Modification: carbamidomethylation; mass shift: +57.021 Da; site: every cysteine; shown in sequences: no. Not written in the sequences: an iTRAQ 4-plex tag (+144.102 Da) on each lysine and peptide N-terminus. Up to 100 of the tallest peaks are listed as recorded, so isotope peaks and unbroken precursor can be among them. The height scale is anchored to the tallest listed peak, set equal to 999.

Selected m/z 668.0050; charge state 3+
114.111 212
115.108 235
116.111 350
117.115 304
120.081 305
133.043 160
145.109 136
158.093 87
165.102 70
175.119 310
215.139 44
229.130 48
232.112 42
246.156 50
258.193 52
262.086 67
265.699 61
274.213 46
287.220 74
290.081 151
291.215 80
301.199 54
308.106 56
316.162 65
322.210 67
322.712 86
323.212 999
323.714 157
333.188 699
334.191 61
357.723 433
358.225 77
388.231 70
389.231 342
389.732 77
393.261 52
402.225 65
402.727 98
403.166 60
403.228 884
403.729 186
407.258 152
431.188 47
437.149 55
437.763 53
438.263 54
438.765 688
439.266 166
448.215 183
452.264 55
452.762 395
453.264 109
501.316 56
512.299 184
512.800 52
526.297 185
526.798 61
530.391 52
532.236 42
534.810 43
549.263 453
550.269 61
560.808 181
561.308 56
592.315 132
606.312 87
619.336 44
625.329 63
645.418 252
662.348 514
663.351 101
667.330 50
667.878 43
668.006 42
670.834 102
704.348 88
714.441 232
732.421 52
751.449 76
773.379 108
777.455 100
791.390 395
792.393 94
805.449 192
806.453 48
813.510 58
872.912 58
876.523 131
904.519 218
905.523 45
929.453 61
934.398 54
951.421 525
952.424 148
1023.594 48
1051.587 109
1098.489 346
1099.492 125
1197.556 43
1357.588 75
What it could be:
1) IKDCVFCELTDSAR: 99%
Modifications: only the fixed ones; Theoretical neutral mass: 2000.9903 Da; Precursor error: +1.4 ppm; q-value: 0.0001
Assignments:
- y1, 175.119
- y2, 246.156
- y3, 333.188
- y4, 448.215
- y5, 549.263
- y6, 662.348
- y7, 791.390
- y8, 951.421
- y9, 1098.489
- y10, 1197.556
- y11, 1357.588
- y13^2+, 872.912
- b1, 258.193
- b2, 530.391
- b2^2+, 265.699
- b3, 645.418
- b3^2+, 323.212
- b4, 805.449
- b4^2+, 403.228
- b5, 904.519
- b5^2+, 452.762
- b6, 1051.587
- b6^2+, 526.297
- b7^2+, 606.312
- b8^2+, 670.834
- y1-NH3, 158.093
- y2-NH3, 229.130
- y3-NH3, 316.162
- y4-NH3, 431.188
- y5-NH3, 532.236
- y7-H2O, 773.379
- y8-NH3, 934.398
- a4, 777.455
- a5, 876.523
- a6, 1023.594
- parent^3+, 668.006
- int(LT), 215.139
- int(CE-CO), 262.086
- int(CE), 290.081
- int(FC), 308.106
- int(KD), 388.231
- int(CEL), 403.166
- int(FCE), 437.149
- immonium F, 120.081
- immonium C(cam), 133.043
- whole tag, 145.109
- reporter, 114.111
- reporter, 115.108
- reporter, 116.111
- reporter, 117.115
- b3^2+ iso1, 323.714
- y3 iso1, 334.191
- b4^2+ iso1, 403.729
- b5^2+ iso1, 453.264
- b6^2+ iso1, 526.798
- y5 iso1, 550.269
- y6 iso1, 663.351
- y7 iso1, 792.393
- b4 iso1, 806.453
- b5 iso1, 905.523
- y8 iso1, 952.424
- y9 iso1, 1099.492

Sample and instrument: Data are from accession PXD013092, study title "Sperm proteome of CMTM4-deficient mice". Sample source (organism): Mus musculus. Experimental condition: material: sperm; itraq mix: Cmtm4 knockout and wild type. The sample was digested using trypsin. Data were collected on Q Exactive.